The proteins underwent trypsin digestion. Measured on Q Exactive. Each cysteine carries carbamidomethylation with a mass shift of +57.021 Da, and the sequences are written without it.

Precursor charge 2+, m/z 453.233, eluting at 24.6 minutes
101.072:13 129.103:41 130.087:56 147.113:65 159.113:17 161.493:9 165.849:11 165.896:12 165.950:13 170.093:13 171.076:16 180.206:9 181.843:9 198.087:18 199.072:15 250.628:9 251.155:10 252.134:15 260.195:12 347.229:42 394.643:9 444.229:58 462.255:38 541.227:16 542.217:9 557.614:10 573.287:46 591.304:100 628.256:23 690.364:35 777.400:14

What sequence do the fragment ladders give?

In neutral form, the 2+ precursor at m/z 453.233 has a mass of 904.451 Da.

y ions: C-terminus first, starting mass water plus a proton (19.018):
y1 147.113: +128.095 = K
y2 260.195: +113.082 = L/I
y3 347.229: +87.034 = S
y4 462.255: +115.026 = D
y5 591.304: +129.049 = E
y6 690.364: +99.060 = V
y7 777.400: +87.036 = S
The whole peptide (MH+) lies 128.06 above the last y ion, matching Q

Peptide: QSVEDSLK | calculated mass: 904.450 Da. The steps do not tell L from I, so the letters chosen there are not shown by the ladders.

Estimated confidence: very strong, 99%
Assignments: 101.07 a1 | 129.10 y1-H2O | 130.09 y1-NH3 | 147.11 y1 | 198.09 b2-H2O | 199.07 b2-NH3 | 260.20 y2 | 347.23 y3 | 444.23 precursor-H2O²⁺ | 462.26 y4 | 541.23 b5-H2O | 542.22 b5-NH3 | 573.29 y5-H2O | 591.30 y5 | 628.26 b6-H2O | 690.36 y6 | 777.40 y7